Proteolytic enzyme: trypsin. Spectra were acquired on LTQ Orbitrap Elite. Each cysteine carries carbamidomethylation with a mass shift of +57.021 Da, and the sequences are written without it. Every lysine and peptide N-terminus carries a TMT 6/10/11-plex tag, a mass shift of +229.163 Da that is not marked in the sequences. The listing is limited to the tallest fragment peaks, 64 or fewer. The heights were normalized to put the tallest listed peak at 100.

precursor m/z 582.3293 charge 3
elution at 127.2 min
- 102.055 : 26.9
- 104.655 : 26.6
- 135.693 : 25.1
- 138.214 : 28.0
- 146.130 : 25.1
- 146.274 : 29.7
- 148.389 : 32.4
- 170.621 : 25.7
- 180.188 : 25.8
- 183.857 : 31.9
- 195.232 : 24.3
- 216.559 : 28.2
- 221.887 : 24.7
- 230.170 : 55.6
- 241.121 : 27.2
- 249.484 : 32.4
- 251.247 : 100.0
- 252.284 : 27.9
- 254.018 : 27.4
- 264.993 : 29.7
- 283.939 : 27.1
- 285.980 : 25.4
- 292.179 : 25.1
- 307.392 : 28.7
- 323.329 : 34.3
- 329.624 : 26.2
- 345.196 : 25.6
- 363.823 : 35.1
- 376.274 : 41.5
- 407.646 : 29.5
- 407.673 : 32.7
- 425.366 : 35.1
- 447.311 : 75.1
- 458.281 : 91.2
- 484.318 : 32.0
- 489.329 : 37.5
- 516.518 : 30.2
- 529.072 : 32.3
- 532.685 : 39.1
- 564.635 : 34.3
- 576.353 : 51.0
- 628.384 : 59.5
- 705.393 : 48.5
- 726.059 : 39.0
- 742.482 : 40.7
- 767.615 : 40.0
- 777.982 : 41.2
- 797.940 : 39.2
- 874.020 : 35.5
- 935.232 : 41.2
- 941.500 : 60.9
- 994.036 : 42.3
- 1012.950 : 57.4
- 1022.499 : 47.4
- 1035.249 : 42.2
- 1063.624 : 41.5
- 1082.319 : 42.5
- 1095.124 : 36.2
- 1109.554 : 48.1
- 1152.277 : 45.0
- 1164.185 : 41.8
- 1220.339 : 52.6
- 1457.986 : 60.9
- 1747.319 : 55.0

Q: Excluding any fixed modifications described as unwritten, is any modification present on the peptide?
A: No, none to report.

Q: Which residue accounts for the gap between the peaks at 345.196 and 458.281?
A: Gap of 113.085 observed, consistent with residue mass 113.084 for leucine or isoleucine (L/I).

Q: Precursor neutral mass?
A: It is 1743.966 Da, since (m/z − 1.00728) × 3 gives that value.

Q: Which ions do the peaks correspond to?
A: {"imm(E)": 102.055, "intact tag": 230.170, "b1": 345.196, "y1": 376.274, "y2": 447.311, "b2": 458.281, "y3": 576.353, "b4": 628.384, "y4": 705.393}

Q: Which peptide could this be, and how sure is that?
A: DLIGPTDVEEAK
Estimated confidence: firm
Runners-up: none

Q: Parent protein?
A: Thioredoxin domain-containing protein 3 (MGAL_10B055723, A0A8B6CK30), residues 314 to 325.